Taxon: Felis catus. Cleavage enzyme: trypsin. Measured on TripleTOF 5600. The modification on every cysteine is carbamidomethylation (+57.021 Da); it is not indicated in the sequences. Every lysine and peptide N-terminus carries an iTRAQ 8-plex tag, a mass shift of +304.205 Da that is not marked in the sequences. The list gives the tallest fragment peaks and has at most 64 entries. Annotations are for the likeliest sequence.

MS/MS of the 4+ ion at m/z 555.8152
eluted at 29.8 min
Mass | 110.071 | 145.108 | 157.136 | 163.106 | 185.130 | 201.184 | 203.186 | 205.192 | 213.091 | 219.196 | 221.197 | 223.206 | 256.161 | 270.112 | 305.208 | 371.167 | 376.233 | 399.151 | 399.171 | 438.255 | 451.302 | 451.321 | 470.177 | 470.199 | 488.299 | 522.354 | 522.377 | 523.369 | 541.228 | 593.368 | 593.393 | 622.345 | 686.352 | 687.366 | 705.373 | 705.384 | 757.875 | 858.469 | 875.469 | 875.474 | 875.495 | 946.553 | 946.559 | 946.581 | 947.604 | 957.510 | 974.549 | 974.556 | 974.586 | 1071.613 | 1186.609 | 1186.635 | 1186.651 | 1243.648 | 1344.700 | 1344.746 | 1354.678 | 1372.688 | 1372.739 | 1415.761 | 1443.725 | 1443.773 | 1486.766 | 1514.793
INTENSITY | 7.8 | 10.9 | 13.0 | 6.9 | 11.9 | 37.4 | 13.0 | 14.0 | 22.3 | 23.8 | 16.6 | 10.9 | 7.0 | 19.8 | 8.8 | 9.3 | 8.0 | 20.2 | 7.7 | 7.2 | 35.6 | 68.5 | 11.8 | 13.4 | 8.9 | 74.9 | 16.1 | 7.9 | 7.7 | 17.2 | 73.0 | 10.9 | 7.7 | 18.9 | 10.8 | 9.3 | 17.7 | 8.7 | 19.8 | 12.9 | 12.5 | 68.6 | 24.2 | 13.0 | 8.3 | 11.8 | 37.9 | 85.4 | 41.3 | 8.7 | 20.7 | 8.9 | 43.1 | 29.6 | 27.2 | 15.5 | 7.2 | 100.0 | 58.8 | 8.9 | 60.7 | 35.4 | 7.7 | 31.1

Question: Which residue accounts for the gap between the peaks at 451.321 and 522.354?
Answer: The match is alanine (A): gap 71.033, residue mass 71.037.

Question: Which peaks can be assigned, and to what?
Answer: y1 = 451.321 | y2 = 522.354 | y3 = 593.393 | b3 = 705.384 | b5 = 875.495 | b5^2 = 438.255 | b6 = 974.556 | b7 = 1071.613 | b8 = 1186.635 | b9 = 1243.648 | b9^2 = 622.345 | b10 = 1372.688 | b11 = 1443.725 | b12 = 1514.793 | b3-18 = 687.366 | b5-17 = 858.469 | b10-18 = 1354.678 | a6 = 946.559 | a10 = 1344.700 | AL internal = 185.130 | PDGE internal = 399.151 | PDGEAA internal = 541.228

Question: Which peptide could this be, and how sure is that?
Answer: ERDLGVPDGEAALAAK - 99%

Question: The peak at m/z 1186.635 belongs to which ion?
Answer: The identity of the m/z 1186.635 peak is b8: the first 8 residues (ERDLGVPD), charge 1+.

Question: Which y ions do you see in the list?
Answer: y1, y2 and y3.

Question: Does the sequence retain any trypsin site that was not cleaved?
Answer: 1 (after R2).